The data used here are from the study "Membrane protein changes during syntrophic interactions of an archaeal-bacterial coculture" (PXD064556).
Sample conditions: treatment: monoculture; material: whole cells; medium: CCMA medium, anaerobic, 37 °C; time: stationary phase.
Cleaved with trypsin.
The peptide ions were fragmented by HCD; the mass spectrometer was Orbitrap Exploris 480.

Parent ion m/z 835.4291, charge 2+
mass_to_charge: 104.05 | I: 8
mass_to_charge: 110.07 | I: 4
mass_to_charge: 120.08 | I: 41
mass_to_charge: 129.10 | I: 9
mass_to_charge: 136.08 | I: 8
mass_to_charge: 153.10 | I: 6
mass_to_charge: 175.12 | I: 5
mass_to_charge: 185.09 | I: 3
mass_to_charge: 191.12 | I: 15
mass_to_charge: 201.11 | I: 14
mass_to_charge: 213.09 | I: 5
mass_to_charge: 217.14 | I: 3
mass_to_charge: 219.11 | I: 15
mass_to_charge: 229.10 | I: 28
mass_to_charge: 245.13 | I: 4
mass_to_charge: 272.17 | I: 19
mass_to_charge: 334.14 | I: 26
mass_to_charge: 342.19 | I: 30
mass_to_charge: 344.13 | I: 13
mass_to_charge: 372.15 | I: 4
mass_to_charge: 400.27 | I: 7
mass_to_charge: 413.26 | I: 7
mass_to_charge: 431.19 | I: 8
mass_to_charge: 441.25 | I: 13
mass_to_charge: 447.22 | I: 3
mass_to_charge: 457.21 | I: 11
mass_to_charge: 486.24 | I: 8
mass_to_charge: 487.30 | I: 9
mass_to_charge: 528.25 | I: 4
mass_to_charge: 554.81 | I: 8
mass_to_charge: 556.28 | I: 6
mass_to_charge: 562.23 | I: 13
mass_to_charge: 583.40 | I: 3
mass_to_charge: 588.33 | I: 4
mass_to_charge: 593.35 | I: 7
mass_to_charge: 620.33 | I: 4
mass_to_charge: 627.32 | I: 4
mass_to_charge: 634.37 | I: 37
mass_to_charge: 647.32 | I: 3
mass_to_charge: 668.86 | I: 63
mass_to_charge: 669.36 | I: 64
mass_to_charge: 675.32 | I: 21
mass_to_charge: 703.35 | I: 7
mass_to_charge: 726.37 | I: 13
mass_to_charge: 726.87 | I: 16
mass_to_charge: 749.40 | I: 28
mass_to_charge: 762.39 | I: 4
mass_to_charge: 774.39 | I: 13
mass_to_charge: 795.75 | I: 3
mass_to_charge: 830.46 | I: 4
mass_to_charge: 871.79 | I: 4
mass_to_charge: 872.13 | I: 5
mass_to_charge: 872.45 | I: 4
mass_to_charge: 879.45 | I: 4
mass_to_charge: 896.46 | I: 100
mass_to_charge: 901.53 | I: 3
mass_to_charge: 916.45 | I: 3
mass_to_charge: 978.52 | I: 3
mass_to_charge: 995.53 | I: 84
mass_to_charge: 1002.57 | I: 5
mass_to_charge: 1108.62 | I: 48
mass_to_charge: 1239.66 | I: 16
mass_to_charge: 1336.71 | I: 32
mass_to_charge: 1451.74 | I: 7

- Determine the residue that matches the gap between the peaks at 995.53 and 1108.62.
  A gap of 113.09 fits leucine or isoleucine (L/I), residue mass 113.08.

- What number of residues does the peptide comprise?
  A total of 14 residues.

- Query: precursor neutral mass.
  The neutral mass is 1668.844 Da, from (m/z − 1.00728) × 2.

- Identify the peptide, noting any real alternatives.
  FADPMLVFDFSKPR, secure

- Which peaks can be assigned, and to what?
  896.46 → y7
995.53 → y8
669.36 → y11^2+ iso1
668.86 → y11^2+
1108.62 → y9
120.08 → imm. F
634.37 → y5
1336.71 → y11
342.19 → internal PML
229.10 → internal PM
749.40 → y6
334.14 → b3
675.32 → b6
272.17 → y2
1239.66 → y10
726.87 → y12^2+ iso1
191.12 → a2
219.11 → b2
201.11 → b2-H2O
344.13 → internal DPM
562.23 → b5
774.39 → b7
441.25 → internal PMLV
726.37 → y12^2+
457.21 → internal DPML
487.30 → y4
104.05 → imm. M
431.19 → b4
554.81 → y9^2+
1451.74 → y12
400.27 → y3
703.35 → internal PMLVFD
213.09 → internal DP
175.12 → y1
620.33 → y10^2+
588.33 → internal PMLVF
245.13 → internal ML
185.09 → internal DP-CO
217.14 → internal ML-CO
647.32 → a6

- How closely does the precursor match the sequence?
  Error in ppm: +6.1 (calculated m/z 835.4240).